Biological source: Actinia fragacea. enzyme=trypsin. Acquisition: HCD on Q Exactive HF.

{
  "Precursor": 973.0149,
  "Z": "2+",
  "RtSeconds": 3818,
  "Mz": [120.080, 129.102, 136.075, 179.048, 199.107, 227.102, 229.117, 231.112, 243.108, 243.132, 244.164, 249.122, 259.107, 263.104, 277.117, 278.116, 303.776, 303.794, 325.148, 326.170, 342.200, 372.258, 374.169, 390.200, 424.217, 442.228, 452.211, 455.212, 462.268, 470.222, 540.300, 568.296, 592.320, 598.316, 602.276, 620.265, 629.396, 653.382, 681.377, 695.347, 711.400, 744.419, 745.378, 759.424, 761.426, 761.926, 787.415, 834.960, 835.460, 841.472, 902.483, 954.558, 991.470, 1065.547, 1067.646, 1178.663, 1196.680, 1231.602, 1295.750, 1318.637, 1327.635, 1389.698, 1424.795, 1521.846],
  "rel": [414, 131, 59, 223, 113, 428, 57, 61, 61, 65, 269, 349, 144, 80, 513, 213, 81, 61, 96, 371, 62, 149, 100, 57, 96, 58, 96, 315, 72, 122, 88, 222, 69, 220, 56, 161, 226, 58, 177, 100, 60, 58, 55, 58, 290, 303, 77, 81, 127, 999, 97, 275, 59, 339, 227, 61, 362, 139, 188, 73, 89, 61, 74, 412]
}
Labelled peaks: 244.164 -> y2, 372.258 -> y3, 629.396 -> y6, 744.419 -> y7, 841.472 -> y8, 954.558 -> y9, 1067.646 -> y10, 1196.680 -> y11, 1295.750 -> y12, 1424.795 -> y13, 1521.846 -> y14, 761.426 -> y14^2, 834.960 -> y15^2, 277.117 -> b2, 991.470 -> b8, 129.102 -> y1-H2O, 1178.663 -> y11-H2O, 259.107 -> b2-H2O, 249.122 -> a2, 199.107 -> PE-CO internal, 227.102 -> PE internal, 229.117 -> EV internal, 243.132 -> EL internal, 326.170 -> PEV internal, 342.200 -> VEL internal, 374.169 -> FPE internal, 455.212 -> PEVE internal, 470.222 -> PDGTV internal, 568.296 -> PEVEL internal, 598.316 -> PDGTVK internal, 681.377 -> PEVELL internal, 120.080 -> F immonium, 761.926 -> y14^2 iso1, 835.460 -> y15^2 iso1
First choice: EFFPEVELLPDGTVKPK (confidence 0.99)
Mods: none
Formula: C92H141N19O27
Explained intensity: 73%
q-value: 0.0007
Measured neutral mass: 1944.015 Da
Stretches of unproven order: E1-F2, G12-V14, P16-K17